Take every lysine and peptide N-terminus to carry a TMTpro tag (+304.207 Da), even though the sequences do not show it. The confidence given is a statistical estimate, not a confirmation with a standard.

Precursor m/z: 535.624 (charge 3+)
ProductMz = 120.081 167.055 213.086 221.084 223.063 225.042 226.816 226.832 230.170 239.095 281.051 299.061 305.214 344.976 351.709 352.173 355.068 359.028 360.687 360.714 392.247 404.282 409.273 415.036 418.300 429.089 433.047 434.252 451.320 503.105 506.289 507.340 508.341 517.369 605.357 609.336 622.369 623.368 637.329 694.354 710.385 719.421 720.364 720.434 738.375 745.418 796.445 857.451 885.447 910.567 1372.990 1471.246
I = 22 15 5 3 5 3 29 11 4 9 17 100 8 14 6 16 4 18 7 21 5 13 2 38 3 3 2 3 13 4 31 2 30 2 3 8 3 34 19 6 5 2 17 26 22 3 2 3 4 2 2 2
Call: SNMTFPDGK, probability 0.99
Modifications: only the fixed ones; Calculated monoisotopic mass: 1603.8525 Da; Matched intensity: 41%; Bond coverage: 8 of 8; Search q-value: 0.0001; Protein match: CUB domain-containing protein (Bd1247, Q6MNK4); Protein positions: 190-198; Measured neutral mass: 1603.850 Da; Order taken from the database: none
Fragment assignments:
y1 451.320
y2 508.341
y3 623.368
y4(2+) 360.714
y5(2+) 434.252
b1 392.247
b2 506.289
b3 637.329
b4 738.375
b5 885.447
y3-H2O 605.357
y4-H2O(2+) 351.709
b4-H2O 720.364
a3 609.336
a4 710.385
a5 857.451
int PD 213.086
Imm-F 120.081
intact tag 305.214

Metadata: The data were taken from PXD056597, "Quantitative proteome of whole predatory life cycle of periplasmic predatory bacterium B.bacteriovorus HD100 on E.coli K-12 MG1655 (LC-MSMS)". In terms of species, the sample is from Bdellovibrio bacteriovorus HD100. Digestion of the proteins employed trypsin. MS used: Orbitrap Fusion Lumos.